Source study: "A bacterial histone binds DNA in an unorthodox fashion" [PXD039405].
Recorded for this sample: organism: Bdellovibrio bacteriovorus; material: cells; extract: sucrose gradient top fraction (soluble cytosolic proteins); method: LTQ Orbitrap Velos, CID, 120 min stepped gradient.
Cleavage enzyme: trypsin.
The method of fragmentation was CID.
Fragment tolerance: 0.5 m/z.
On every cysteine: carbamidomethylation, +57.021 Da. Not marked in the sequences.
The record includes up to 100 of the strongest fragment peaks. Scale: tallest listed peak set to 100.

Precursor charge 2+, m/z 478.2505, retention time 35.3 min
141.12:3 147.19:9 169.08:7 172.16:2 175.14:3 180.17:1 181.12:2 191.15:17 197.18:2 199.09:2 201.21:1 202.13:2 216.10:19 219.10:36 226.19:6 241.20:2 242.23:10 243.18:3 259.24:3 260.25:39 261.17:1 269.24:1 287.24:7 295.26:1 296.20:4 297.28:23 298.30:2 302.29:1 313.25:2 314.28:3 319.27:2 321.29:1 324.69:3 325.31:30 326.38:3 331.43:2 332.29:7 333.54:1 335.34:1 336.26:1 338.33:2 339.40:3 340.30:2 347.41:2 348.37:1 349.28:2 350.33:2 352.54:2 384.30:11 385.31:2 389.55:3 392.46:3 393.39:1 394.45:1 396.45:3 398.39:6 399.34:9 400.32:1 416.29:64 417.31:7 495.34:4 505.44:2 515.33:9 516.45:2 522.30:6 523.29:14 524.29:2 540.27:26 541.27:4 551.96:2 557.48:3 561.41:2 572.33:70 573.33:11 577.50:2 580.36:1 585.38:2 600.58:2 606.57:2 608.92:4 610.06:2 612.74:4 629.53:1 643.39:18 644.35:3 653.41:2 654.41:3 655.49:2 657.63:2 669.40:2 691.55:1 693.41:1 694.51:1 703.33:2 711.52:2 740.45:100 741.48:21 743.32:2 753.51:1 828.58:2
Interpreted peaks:
175.14  y1
319.27  y3
416.29  y4
515.33  y5
572.33  y6
643.39  y7
740.45  y8
216.10  b2
313.25  b3
384.30  b4
540.27  b6
199.09  b2-17
296.20  b3-17
522.30  b6-18
523.29  b6-17
385.31  b4 isotope
417.31  y4 isotope
516.45  y5 isotope
524.29  b6-17 isotope
541.27  b6 isotope
573.33  y6 isotope
644.35  y7 isotope
741.48  y8 isotope
Proposed peptide: TNPAGVPGSR
How sure: 99%
Mods: none | Molecular formula: C39H66N14O14 | Monoisotopic mass: 954.4883 Da | Precursor error: -1.9 ppm | Share of listed intensity explained: 54% | Source protein: Flagellar M-ring protein (B9G79_02450, A0A1Z3N4V0) | Observed mass: 954.486 Da | Stretches of unproven order: T1-N2, G8-S9